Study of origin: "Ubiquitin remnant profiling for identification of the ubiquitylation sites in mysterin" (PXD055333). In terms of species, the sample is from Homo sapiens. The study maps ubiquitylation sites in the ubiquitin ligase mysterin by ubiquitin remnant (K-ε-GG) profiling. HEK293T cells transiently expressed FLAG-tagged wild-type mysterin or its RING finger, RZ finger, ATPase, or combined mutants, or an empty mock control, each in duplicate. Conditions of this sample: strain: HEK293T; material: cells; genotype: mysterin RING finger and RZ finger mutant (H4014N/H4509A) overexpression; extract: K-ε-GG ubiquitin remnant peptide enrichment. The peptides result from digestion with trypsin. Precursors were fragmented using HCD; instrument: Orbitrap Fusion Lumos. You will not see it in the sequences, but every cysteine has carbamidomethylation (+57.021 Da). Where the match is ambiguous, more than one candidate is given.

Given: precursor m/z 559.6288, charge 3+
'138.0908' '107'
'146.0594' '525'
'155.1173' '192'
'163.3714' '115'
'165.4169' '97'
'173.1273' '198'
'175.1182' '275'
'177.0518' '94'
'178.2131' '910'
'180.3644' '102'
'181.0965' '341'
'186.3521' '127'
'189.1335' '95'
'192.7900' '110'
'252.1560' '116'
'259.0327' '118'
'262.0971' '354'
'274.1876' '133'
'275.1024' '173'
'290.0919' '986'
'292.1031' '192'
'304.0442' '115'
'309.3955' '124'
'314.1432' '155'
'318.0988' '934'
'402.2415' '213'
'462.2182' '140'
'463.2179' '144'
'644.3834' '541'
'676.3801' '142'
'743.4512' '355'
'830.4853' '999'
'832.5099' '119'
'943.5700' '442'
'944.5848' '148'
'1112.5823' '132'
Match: YQENAQLSVK[+114.0429]QVR
Reliability: 99%
PTMs: a diglycine remnant of ubiquitin on K10
Chemical formula: C71H117N23O24
Calculated monoisotopic mass: 1675.8642 Da
Error: +0.2 ppm
Intensity explained: 33%
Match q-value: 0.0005
Source protein: HAUS augmin-like complex subunit 6 (HAUS6, Q7Z4H7)
Residues: 190-202
Taxon: Homo sapiens
Observed mass: 1675.865 Da
Matched peaks:
'138.0908' '107' (none)
'146.0594' '525' (none)
'155.1173' '192' (none)
'163.3714' '115' (none)
'165.4169' '97' (none)
'173.1273' '198' (none)
'175.1182' '275' (y1)
'177.0518' '94' (none)
'178.2131' '910' (none)
'180.3644' '102' (none)
'181.0965' '341' (none)
'186.3521' '127' (none)
'189.1335' '95' (none)
'192.7900' '110' (none)
'252.1560' '116' (none)
'259.0327' '118' (none)
'262.0971' '354' (none)
'274.1876' '133' (y2)
'275.1024' '173' (b2-NH3)
'290.0919' '986' (none)
'292.1031' '192' (none)
'304.0442' '115' (none)
'309.3955' '124' (none)
'314.1432' '155' (int(NAQ))
'318.0988' '934' (none)
'402.2415' '213' (y3)
'462.2182' '140' (none)
'463.2179' '144' (none)
'644.3834' '541' (y4)
'676.3801' '142' (none)
'743.4512' '355' (y5)
'830.4853' '999' (y6)
'832.5099' '119' (none)
'943.5700' '442' (y7)
'944.5848' '148' (none)
'1112.5823' '132' (none)